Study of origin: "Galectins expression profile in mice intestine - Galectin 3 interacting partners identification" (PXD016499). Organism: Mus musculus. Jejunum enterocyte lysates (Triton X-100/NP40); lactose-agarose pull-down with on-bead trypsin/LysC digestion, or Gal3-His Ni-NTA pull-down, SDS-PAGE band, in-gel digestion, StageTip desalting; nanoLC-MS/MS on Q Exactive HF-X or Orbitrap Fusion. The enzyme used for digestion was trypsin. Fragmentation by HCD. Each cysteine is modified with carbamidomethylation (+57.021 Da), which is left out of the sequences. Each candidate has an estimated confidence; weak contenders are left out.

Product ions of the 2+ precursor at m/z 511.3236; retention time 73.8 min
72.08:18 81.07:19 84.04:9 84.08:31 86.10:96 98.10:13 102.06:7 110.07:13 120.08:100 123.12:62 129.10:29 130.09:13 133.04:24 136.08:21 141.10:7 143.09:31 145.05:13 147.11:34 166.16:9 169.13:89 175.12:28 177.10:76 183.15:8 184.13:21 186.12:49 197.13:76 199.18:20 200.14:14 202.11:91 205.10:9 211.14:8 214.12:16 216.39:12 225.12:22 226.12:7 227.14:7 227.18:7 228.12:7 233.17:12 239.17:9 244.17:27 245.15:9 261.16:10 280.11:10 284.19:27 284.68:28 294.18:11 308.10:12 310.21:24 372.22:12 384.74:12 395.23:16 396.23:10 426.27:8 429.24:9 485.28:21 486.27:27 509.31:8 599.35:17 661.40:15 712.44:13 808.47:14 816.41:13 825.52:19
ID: [Delta:H(2)C(2)]-AVILIGGPQK
Confidence in the match: 80%
Neutral mass: 1020.633 Da
Annotated peaks: 147.11 -> y1; 372.22 -> y3; 429.24 -> y4; 486.27 -> y5; 599.35 -> y6; 712.44 -> y7; 825.52 -> y8; 197.13 -> b2; 310.21 -> b3; 129.10 -> y1-18; 130.09 -> y1-17; 169.13 -> a2; 72.08 -> imm. V; 84.04 -> imm. Q-17; 84.08 -> imm. K-17; 86.10 -> imm. L/I